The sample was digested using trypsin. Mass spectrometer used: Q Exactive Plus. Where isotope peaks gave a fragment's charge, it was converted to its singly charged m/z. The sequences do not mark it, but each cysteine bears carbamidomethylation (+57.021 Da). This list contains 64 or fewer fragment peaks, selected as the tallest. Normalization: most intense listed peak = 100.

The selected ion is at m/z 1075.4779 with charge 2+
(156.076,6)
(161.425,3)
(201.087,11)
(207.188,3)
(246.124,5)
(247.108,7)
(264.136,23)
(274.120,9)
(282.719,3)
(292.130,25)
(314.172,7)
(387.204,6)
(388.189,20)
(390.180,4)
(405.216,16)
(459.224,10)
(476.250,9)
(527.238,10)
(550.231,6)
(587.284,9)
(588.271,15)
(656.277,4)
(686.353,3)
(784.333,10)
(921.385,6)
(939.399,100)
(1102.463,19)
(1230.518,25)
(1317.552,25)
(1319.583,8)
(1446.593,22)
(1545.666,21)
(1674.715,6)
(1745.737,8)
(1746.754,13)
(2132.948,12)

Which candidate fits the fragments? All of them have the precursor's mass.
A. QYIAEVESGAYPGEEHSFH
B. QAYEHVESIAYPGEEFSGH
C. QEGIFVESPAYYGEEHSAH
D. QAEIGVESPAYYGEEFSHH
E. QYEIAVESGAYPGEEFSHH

A

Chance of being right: 99%
Peak labels: {"156.076": "y1", "201.087": "internal AE", "264.136": "a2", "274.120": "b2-H2O", "292.130": "b2", "314.172": "internal IAE", "387.204": "b3-H2O", "388.189": "b3-NH3", "390.180": "y3", "405.216": "b3", "459.224": "b4-NH3", "476.250": "b4", "527.238": "y4", "550.231": "internal PGEEH", "587.284": "b5-H2O", "588.271": "b5-NH3", "656.277": "y5", "686.353": "b6-H2O", "921.385": "y8-H2O", "939.399": "y8", "1102.463": "y9", "1230.518": "y11", "1317.552": "y12", "1446.593": "y13", "1545.666": "y14", "1674.715": "y15", "1745.737": "y16", "1746.754": "y16 M+1"}